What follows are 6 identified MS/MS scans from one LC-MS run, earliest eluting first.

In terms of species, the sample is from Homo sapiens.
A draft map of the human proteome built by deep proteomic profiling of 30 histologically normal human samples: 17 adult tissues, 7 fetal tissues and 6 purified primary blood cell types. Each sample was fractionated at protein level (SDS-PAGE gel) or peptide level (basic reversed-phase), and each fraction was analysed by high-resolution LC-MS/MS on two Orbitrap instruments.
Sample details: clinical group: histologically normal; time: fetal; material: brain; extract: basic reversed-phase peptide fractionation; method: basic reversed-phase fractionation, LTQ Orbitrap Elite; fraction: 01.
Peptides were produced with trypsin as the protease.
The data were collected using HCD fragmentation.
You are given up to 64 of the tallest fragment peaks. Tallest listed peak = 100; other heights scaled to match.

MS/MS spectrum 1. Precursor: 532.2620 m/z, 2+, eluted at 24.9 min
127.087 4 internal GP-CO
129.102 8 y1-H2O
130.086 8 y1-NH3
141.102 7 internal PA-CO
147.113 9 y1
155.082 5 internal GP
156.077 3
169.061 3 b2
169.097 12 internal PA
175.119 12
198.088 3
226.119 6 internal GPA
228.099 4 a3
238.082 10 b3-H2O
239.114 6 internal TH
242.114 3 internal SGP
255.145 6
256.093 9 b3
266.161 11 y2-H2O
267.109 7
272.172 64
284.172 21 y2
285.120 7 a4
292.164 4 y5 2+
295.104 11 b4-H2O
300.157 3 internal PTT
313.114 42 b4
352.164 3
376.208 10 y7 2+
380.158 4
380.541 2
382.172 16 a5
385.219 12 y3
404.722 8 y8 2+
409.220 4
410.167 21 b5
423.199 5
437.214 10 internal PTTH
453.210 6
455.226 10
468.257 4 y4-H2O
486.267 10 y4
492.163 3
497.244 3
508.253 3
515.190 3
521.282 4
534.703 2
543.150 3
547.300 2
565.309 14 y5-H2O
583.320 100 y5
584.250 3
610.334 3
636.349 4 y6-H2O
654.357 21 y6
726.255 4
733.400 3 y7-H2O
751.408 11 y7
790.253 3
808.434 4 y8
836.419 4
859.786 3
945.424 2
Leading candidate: (-17.03)-QGSGPAPTTHK (prob. 0.99)
PTMs: cyclisation to pyroglutamate on the N-terminus
Formula: C45H70N14O16
Intensity explained: 71%
Bond coverage: 9 of 10
Order not shown by the fragments: Q1-G2

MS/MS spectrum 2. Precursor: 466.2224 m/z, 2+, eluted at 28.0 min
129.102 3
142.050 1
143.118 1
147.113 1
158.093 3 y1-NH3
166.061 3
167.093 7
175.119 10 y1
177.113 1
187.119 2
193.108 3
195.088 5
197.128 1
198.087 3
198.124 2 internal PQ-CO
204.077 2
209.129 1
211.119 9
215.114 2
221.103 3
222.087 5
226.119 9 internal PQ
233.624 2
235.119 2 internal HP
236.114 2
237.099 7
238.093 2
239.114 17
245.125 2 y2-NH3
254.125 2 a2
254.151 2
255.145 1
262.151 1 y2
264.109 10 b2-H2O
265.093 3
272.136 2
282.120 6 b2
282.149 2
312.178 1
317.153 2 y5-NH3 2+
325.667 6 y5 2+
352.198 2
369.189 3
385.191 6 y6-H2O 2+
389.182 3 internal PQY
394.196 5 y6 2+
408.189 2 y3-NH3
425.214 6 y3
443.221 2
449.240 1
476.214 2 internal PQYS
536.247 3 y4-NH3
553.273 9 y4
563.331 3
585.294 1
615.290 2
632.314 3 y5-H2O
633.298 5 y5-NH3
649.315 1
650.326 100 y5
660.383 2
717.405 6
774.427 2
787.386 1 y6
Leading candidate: (+43.01)-THPQYSR (prob. 0.99)
PTMs: carbamylation on the N-terminus
Formula: C39H58N14O13
Intensity explained: 62%
Bond coverage: 6 of 6
Order not shown by the fragments: none

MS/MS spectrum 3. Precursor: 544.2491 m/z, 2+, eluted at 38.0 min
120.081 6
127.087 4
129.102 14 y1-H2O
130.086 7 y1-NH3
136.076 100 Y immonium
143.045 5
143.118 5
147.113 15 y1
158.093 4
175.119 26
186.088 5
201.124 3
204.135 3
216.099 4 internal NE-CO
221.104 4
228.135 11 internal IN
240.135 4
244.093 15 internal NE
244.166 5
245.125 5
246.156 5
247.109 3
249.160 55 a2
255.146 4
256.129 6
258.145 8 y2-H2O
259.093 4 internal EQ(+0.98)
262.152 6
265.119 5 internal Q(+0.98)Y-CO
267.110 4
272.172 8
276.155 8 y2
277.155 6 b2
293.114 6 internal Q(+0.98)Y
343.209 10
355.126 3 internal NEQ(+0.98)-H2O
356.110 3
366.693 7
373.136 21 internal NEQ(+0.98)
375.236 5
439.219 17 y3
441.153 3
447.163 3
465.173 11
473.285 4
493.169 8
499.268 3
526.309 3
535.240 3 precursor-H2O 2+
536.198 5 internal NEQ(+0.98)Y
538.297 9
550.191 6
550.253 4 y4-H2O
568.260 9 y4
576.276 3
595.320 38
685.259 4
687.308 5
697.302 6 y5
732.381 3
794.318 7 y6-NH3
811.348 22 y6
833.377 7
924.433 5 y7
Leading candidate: YINEQ(+0.98)YEK (prob. 0.99)
PTMs: deamidation on Q5
Formula: C49H70N10O18
Intensity explained: 59%
Bond coverage: 7 of 7
Order not shown by the fragments: none

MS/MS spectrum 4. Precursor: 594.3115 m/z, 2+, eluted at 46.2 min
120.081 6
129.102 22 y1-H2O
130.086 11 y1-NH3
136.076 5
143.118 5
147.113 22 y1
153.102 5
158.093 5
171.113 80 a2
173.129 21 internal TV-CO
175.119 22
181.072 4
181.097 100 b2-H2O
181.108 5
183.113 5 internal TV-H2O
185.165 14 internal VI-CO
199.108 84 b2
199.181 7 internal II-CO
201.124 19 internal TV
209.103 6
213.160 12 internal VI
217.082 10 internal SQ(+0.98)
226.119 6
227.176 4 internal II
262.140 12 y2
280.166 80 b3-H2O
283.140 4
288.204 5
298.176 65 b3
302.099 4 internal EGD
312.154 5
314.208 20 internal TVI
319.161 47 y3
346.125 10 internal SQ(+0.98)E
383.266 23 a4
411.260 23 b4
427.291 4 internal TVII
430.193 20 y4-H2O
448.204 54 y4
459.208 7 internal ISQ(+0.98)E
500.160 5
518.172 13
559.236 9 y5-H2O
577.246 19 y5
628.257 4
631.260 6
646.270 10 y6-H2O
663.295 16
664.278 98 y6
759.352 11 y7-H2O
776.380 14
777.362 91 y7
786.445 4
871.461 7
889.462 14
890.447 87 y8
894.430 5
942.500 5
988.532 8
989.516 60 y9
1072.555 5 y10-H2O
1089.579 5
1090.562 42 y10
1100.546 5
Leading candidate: PTVIISQ(+0.98)EGDK (prob. 0.99)
PTMs: deamidation on Q7
Formula: C51H86N12O20
Intensity explained: 86%
Bond coverage: 10 of 10
Order not shown by the fragments: none

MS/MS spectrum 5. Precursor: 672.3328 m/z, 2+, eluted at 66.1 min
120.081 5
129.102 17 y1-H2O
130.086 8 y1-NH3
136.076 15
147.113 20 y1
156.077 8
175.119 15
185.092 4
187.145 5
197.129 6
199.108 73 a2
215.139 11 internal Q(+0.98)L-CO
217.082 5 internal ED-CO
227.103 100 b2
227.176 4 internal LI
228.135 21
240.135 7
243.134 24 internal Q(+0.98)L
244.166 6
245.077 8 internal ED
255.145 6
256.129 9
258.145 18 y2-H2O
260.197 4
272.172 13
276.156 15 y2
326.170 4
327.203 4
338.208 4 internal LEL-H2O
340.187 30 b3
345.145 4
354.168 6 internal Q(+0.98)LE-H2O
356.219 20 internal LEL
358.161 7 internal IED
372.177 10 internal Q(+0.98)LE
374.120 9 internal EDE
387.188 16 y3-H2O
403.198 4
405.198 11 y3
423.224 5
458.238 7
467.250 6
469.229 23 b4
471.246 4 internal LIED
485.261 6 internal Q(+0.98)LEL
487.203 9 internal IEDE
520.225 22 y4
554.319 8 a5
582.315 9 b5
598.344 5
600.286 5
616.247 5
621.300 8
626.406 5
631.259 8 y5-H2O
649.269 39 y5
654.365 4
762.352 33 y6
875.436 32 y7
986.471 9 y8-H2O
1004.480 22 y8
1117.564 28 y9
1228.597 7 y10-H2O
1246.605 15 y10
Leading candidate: PQ(+0.98)LELIEDEEK (prob. 0.99)
PTMs: deamidation on Q2
Formula: C58H94N12O24
Intensity explained: 79%
Bond coverage: 10 of 10
Order not shown by the fragments: none

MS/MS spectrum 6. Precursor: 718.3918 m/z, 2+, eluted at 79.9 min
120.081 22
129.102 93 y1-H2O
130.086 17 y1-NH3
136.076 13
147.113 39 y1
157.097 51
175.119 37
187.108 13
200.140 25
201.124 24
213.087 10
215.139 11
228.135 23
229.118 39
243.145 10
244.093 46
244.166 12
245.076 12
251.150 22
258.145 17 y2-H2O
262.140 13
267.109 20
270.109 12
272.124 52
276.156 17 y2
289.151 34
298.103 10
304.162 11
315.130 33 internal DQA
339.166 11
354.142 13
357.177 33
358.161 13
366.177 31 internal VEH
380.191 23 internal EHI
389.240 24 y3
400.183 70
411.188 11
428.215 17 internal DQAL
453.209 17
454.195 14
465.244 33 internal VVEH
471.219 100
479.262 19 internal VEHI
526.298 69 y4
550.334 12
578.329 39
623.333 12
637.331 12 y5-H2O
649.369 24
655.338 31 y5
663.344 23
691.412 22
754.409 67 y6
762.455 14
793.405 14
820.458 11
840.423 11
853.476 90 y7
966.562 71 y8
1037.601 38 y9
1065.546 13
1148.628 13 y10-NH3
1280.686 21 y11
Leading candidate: (+42.01)-LDQALVVEHIEK (prob. 0.99)
PTMs: acetylation on the N-terminus
Formula: C64H106N16O21
Intensity explained: 44%
Bond coverage: 10 of 11
Order not shown by the fragments: D2-Q3